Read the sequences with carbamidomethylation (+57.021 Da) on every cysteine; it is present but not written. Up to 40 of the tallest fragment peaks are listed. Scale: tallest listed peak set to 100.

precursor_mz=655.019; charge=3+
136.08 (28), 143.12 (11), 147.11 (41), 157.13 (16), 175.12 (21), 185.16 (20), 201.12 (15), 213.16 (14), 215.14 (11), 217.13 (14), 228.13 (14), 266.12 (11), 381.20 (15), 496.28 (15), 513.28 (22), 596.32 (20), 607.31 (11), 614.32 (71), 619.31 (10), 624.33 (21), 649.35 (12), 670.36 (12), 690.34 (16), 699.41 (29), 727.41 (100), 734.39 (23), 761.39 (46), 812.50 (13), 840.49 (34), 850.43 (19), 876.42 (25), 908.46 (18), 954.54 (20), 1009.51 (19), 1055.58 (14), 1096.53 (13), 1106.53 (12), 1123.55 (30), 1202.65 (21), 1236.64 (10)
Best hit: RNIETIINTFHQYSVK
Assignment confidence: 99%
Chemical formula: C88H139N25O26
Explained intensity: 80%
Backbone bonds with an ion: 10 of 15
Source protein: Protein S100-A9 (S100A9, P06702)
Protein positions: 10-25
Measured neutral mass: 1962.035 Da
Order taken from the database: R1-E4, Y13-V15
Labelled peaks:
136.08 28 imm Y
143.12 11 none
147.11 41 y1
157.13 16 none
175.12 21 none
185.16 20 none
201.12 15 none
213.16 14 none
215.14 11 int TI
217.13 14 none
228.13 14 int NI
266.12 11 int HQ
381.20 15 y6++
496.28 15 y4
513.28 22 b4
596.32 20 b5-H2O
607.31 11 y5-NH3
614.32 71 b5
619.31 10 none
624.33 21 y5
649.35 12 prec-NH3+++
670.36 12 b11++
690.34 16 none
699.41 29 a6
727.41 100 b6
734.39 23 b12++
761.39 46 y6
812.50 13 a7
840.49 34 b7
850.43 19 b14-H2O++
876.42 25 none
908.46 18 y7
954.54 20 b8
1009.51 19 y8
1055.58 14 b9
1096.53 13 none
1106.53 12 y9-NH3
1123.55 30 y9
1202.65 21 b10
1236.64 10 y10

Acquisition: The sample material stems from Homo sapiens. Conditions of this sample: material: dental calculus (archaeological). Enzyme used for proteolysis: trypsin. Acquisition details: instrument Q Exactive Plus, fragmentation HCD.